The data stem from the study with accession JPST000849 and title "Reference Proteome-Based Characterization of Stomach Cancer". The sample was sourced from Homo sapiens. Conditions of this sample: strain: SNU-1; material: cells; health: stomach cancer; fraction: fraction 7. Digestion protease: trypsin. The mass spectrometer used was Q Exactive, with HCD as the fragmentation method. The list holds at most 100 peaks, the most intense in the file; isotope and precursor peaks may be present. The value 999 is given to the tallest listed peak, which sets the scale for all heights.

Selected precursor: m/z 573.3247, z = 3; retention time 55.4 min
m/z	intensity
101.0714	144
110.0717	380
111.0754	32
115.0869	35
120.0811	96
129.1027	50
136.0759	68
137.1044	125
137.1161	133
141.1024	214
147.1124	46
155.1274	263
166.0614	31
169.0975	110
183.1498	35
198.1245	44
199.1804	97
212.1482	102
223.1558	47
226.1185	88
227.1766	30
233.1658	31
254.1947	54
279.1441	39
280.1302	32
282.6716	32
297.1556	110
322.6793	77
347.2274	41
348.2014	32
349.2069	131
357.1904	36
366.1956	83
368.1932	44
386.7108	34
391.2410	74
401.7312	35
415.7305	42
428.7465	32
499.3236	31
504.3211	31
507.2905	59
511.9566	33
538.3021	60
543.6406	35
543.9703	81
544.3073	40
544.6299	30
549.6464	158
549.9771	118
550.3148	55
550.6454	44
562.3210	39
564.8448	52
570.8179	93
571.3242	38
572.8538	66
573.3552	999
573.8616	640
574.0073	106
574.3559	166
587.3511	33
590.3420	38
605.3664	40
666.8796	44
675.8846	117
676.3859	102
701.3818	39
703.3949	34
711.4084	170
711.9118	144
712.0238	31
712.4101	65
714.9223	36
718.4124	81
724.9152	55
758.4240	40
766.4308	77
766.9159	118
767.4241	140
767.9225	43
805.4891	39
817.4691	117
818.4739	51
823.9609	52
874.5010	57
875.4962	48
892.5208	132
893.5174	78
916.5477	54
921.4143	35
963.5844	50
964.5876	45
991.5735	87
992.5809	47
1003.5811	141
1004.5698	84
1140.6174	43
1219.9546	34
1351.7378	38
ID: APQAPLHSVVQQLHGK[Label:13C(6)15N(2)]
Confidence: 0.99
Alternatives: none in contention
Modified residues: a heavy SILAC label on K16
Theoretical neutral mass: 1716.9515 Da
Precursor mass error: +0.5 ppm
Matched intensity: 47%
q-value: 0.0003
Taxon: Homo sapiens
Precursor neutral mass: 1716.952 Da
Residues the ladder does not order: P5-L6, Q12-L13
Fragment matches:
| m/z | ion |
|---|---|
| 101.07 | immonium Q |
| 110.07 | immonium H |
| 111.08 | immonium H isotope |
| 137.12 | y1-H2O |
| 141.10 | a2 |
| 155.13 | y1 |
| 169.10 | b2 |
| 198.12 | int. PQ-CO |
| 212.15 | y2 |
| 226.12 | int. PQ |
| 279.14 | b3-H2O |
| 280.13 | b3-NH3 |
| 297.16 | b3 |
| 348.20 | int. PLH |
| 349.21 | y3 |
| 368.19 | b4 |
| 507.29 | int. PQAPL |
| 549.65 | y15+++ |
| 549.98 | y15+++ isotope |
| 550.31 | y15+++ 2nd isotope |
| 550.65 | y15+++ 3rd isotope |
| 570.82 | y10++ |
| 571.32 | y10++ isotope |
| 590.34 | y5 |
| 666.88 | y12-H2O++ |
| 675.88 | y12++ |
| 676.39 | y12++ isotope |
| 701.38 | y6-NH3 |
| 711.41 | y13++ |
| 711.91 | y13++ isotope |
| 712.41 | y13++ 2nd isotope |
| 718.41 | y6 |
| 766.43 | y14-H2O++ |
| 766.92 | y14-NH3++ |
| 767.42 | y14-NH3++ isotope |
| 767.92 | y14-NH3++ 2nd isotope |
| 817.47 | y7 |
| 818.47 | y7 isotope |
| 823.96 | y15++ |
| 916.55 | y8 |
| 1003.58 | y9 |
| 1140.62 | y10 |
| 1351.74 | b13-H2O |